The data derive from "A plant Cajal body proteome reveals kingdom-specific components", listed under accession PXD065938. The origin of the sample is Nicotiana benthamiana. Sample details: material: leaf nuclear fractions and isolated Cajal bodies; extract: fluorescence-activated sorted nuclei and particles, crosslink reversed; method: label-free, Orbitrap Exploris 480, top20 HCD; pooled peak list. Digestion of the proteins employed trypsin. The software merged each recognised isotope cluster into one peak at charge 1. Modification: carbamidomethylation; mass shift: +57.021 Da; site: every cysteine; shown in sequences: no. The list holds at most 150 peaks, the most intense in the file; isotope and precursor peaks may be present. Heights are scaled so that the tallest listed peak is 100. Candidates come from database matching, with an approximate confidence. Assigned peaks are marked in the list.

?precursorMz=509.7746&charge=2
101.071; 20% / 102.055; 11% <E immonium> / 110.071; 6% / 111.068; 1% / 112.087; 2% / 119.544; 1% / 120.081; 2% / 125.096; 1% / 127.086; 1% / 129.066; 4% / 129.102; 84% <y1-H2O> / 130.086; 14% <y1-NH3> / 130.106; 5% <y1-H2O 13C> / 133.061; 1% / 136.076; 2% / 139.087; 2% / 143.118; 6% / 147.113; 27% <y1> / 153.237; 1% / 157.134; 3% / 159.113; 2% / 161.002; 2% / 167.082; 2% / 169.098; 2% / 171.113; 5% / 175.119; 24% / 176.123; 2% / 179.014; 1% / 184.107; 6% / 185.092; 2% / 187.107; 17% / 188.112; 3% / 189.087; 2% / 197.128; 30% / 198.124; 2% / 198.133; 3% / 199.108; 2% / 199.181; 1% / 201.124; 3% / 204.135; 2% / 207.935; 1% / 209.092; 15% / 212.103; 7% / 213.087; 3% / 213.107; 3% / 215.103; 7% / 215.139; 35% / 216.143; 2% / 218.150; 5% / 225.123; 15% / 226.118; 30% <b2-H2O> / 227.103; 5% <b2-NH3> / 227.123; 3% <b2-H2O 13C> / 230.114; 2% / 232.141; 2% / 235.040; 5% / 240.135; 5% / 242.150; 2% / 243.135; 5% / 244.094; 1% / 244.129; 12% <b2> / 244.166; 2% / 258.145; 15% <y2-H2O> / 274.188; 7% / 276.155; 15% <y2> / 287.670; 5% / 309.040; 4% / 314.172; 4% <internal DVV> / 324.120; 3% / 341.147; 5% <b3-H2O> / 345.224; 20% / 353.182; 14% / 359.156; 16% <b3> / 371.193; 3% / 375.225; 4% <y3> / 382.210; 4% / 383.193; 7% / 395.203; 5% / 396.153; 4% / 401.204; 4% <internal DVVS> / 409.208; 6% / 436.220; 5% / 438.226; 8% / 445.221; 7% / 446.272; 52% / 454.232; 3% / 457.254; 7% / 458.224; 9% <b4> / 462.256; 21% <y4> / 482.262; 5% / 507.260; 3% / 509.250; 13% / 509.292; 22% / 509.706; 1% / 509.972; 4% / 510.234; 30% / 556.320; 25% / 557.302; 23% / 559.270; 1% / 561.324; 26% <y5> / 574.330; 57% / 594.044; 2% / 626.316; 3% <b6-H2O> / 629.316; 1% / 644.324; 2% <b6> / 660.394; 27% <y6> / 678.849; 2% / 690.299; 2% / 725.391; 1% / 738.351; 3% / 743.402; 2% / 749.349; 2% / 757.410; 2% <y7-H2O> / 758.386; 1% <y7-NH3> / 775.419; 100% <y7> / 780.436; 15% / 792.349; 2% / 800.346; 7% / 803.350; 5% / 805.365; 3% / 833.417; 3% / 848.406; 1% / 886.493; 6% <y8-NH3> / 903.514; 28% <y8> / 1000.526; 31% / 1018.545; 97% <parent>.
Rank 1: DKDVVSVEK (99%)
Elemental formula: C43H75N11O17 | Theoretical neutral mass: 1017.5342 Da | Bonds covered: 8 of 8 | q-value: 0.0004 | Order taken from the database: none